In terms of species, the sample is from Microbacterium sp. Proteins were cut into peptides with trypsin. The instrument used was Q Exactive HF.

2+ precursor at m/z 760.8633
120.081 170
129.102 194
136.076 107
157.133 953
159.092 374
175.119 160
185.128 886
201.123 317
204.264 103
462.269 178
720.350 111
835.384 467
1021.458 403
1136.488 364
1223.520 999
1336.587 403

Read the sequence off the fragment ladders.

From precursor m/z 760.8633 and charge 2+, the neutral mass comes to 1519.712 Da.

For the y series, read from the C-terminus and start from water plus a proton (19.018):
y1 175.119: +156.101 = R
y? 462.269: +287.150 = a mass that would fit M + R
y? 720.350: +258.081 = perhaps E + E
y? 835.384: +115.034 = D
y? 1021.458: +186.074 = W
y? 1136.488: +115.030 = D
y? 1223.520: +87.032 = S
y? 1336.587: +113.067 = L/I
Delta mass, final y ion to intact peptide (MH+): 184.13 = a mass that would fit A + L/I

Combined: <184.13>LSDWD<258.081><287.150>R. These steps give only the mass of each gap. Read L as L or I.

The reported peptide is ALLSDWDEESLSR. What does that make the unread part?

The gap of 184.13 is AL, calculated 184.121.
The gap of 258.081 is EE, calculated 258.085.
The gap of 287.150 is SLS, calculated 287.148.
Its calculated mass is 1519.715 Da, and the precursor gives 1519.712.

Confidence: 0.99
Assigned peaks: 157.13 (a2) | 159.09 (imm(W)) | 175.12 (y1) | 185.13 (b2) | 201.12 (int LS) | 462.27 (y4) | 720.35 (y6) | 835.38 (y7) | 1021.46 (y8) | 1136.49 (y9) | 1223.52 (y10) | 1336.59 (y11)